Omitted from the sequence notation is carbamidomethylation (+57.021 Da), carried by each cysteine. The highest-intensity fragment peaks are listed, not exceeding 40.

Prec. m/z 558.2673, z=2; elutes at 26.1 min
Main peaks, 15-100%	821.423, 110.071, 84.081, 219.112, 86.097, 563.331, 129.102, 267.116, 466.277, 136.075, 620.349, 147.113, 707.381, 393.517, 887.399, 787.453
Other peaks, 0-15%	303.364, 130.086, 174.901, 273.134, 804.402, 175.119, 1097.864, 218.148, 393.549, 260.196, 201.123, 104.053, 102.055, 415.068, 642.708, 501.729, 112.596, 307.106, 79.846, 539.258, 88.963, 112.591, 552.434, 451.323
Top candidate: YMNSGPPPPR [99%]
Elemental formula: C49H74N14O14S
Precursor error: -2.6 ppm
Explained intensity: 39%
Bonds covered: 6 of 9
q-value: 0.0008
Protein: Putative rna binding motif protein 4,lark (G4V7B4)
Location: 104-113
Protein's organism: Schistosoma mansoni
Order not shown by the fragments: Y1-M2
Fragment ions:
y8+: 821.42
y5+: 563.33
a2+: 267.12
y4+: 466.28
Imm-Y: 136.08
y6+: 620.35
y7+: 707.38
y8-NH3+: 804.40
y1+: 175.12
Imm-M: 104.05

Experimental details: Sample origin: Schistosoma mansoni. The digest was prepared with trypsin. Acquired on Q Exactive HF.